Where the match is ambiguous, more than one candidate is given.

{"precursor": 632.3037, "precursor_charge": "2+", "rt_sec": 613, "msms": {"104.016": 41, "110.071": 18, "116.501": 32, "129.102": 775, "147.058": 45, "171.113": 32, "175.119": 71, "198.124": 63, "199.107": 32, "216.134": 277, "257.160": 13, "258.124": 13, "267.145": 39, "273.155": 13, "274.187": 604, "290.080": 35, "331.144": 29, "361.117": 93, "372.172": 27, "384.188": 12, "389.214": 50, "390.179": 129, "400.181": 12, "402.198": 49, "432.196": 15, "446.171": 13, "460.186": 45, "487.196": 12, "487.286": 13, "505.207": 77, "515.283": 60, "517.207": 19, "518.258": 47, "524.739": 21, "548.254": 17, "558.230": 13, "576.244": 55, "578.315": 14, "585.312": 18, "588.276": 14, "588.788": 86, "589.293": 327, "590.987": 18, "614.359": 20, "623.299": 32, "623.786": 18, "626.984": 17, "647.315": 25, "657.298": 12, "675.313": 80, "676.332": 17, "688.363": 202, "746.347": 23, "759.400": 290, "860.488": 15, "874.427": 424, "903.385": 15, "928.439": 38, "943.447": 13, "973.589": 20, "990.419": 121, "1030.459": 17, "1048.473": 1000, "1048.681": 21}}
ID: SKC(+71.04)DAVAEDVR (90%)
Mods: propionamide on C3; Calculated monoisotopic mass: 1262.5925 Da; Error: +0.3 ppm; Matched intensity: 75%; Bonds covered: 10 of 10; From protein: Saccharopine dehydrogenase (Amuc_0148, B2ULU8); Taxon: Akkermansia muciniphila; Neutral mass: 1262.593 Da; Residues the ladder does not order: none
Peak labels: 175.119 y1 | 274.187 y2 | 389.214 y3 | 518.258 y4 | 589.293 y5 | 688.363 y6 | 759.400 y7 | 874.427 y8 | 1048.473 y9 | 524.739 y9^2+ | 588.788 y10^2+ | 216.134 b2 | 390.179 b3 | 505.207 b4 | 576.244 b5 | 675.313 b6 | 746.347 b7 | 990.419 b9 | 257.160 y2-NH3 | 1030.459 y9-H2O | 198.124 b2-H2O | 199.107 b2-NH3 | 372.172 b3-H2O | 487.196 b4-H2O | 558.230 b5-H2O | 657.298 b6-H2O | 647.315 a6 | 623.299 parent-H2O^2+ | 623.786 parent-NH3^2+ | 171.113 AV internal | 290.080 C(+71.04)D internal | 361.117 C(+71.04)DA internal | 460.186 C(+71.04)DAV internal

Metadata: The biological source of the sample is Akkermansia muciniphila ATCC BAA-835. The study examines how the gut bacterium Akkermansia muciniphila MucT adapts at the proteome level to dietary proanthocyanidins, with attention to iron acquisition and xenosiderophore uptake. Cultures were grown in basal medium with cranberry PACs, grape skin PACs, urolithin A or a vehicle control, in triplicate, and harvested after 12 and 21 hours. Conditions of this sample: strain: MucT (ATCC BAA-835); material: cells; medium: basal medium; treatment: vehicle control; time: 21 h. The protease here was trypsin. Spectra were recorded on Orbitrap Exploris 480 using HCD fragmentation.